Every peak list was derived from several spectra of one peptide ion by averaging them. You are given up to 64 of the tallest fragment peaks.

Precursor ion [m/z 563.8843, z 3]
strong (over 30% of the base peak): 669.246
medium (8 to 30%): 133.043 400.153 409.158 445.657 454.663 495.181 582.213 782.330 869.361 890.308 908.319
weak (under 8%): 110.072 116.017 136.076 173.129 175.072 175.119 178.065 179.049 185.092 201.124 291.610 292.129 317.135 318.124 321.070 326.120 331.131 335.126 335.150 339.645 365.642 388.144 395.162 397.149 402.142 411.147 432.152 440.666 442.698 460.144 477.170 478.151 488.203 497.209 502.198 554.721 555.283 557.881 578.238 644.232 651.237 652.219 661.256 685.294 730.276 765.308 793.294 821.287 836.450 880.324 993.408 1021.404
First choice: C[+57.0215]C[+57.0215]RPSC[+57.0215]SISSC[+57.0215]C[+57.0215]R (confidence 99%)
Mods: carbamidomethylation on C1, carbamidomethylation on C2, carbamidomethylation on C6, carbamidomethylation on C11 and carbamidomethylation on C12; Molecular formula: C60H104N24O23S5; Theoretical neutral mass: 1688.6310 Da; Bonds covered: 11 of 12
Annotated peaks: 133.043 a1 | 173.129 internal SI-CO | 175.072 internal SS | 175.119 y1 | 185.092 internal PS | 201.124 internal SI | 291.610 y4²⁺ | 317.135 y2-H2O | 318.124 y2-NH3 | 321.070 b2 | 326.120 y5-H2O²⁺ | 331.131 b5²⁺ | 335.126 y5²⁺ | 335.150 y2 | 402.142 b6-H2O²⁺ | 411.147 b6²⁺ | 432.152 internal PSC[+57.0215]S | 445.657 b7-H2O²⁺ | 454.663 b7²⁺ | 460.144 b3-NH3 | 477.170 b3 | 478.151 y3-NH3 | 495.181 y3 | 502.198 b8-H2O²⁺ | 554.721 b9²⁺ | 557.881 precursor-H2O³⁺ | 582.213 y4 | 644.232 b5-NH3 | 651.237 y5-H2O | 652.219 y5-NH3 | 661.256 b5 | 669.246 y5 | 685.294 y11²⁺ | 765.308 y12²⁺ | 782.330 y6 | 793.294 a6 | 821.287 b6 | 869.361 y7 | 880.324 a7 | 890.308 b7-H2O | 908.319 b7 | 993.408 a8 | 1021.404 b8

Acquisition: Taxon: Homo sapiens. Fragmented using HCD.